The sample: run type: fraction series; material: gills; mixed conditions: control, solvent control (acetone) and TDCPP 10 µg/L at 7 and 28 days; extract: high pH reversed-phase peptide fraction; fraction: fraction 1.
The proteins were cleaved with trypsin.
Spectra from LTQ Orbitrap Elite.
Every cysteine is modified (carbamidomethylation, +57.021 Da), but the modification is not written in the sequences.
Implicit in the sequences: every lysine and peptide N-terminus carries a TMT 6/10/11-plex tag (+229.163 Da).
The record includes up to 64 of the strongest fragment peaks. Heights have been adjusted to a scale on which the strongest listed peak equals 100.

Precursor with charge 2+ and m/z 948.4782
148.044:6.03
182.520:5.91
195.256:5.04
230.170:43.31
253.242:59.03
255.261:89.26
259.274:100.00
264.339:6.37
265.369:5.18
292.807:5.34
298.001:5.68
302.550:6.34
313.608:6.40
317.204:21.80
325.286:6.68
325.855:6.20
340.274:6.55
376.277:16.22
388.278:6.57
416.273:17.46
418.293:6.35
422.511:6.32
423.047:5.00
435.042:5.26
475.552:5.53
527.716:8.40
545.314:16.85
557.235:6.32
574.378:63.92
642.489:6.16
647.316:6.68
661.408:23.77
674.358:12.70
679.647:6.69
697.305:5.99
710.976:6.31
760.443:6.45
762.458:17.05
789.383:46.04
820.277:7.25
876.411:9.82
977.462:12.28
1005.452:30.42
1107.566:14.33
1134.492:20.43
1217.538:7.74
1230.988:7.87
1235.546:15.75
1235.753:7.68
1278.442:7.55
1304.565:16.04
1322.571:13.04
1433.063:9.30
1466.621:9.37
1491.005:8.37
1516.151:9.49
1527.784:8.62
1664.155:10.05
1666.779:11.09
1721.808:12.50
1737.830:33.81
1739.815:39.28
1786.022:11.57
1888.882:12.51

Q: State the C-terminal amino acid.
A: Lysine, i.e. K.

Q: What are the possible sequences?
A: SVEEDSEETSPTK
Certainty: confident

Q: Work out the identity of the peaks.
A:
mz,ion
574.38,y3
789.38,b5
230.17,whole tag
1005.45,b7
661.41,y4
317.20,b1
1134.49,b8
416.27,b2
762.46,y5
545.31,b3
376.28,y1
1304.57,b10-H2O
1235.55,b9
1107.57,y8
1322.57,b10
674.36,b4
977.46,a7
876.41,b6
1217.54,b9-H2O
388.28,a2

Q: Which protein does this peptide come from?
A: Uncharacterized protein (AM593_06205, A0A3L5TQ24), residues 77 to 89; number of other genes with the same peptide: 2.